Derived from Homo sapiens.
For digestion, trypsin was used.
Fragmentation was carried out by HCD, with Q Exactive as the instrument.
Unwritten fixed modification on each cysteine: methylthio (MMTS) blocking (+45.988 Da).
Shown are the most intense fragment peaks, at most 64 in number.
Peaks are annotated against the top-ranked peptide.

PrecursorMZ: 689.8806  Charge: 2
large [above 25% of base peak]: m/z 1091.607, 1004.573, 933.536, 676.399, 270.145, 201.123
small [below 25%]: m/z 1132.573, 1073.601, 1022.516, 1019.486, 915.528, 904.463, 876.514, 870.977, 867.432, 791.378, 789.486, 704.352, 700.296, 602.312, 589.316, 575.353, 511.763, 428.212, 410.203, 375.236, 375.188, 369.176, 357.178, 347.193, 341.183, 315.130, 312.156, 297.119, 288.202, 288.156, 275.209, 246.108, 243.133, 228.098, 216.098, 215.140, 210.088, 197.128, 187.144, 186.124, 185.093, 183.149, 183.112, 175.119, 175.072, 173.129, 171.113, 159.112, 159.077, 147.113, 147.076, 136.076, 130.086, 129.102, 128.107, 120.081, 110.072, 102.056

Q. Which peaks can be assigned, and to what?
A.
ion	m/z
y1	175.119
y2	288.202
y3	375.236
y5	575.353
y6	676.399
y7	789.486
y8	876.514
y9	933.536
y10	1004.573
y11	1091.607
b2	175.072
b3	288.156
b4	375.188
y9-H2O	915.528
y11-H2O	1073.601
b3-H2O	270.145
b4-H2O	357.178
b5-H2O	428.212
a2	147.076
a4	347.193
internal-SA	159.077
internal-SI-CO	173.129
internal-SI-H2O	183.112
internal-LT-CO	187.144
internal-LT-H2O	197.128
internal-SI	201.123
internal-LT	215.140
internal-SAG	216.098

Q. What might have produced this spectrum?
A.
  SSISAGSLTSLSLR	0.99

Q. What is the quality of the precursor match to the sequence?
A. Theoretical m/z = 689.8805, thus error = +0.2 ppm.

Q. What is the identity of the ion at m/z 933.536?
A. The signal at m/z 933.536 is annotated y9: the last 9 residues (GSLTSLSLR), charge 1+.

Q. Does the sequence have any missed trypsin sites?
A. Zero.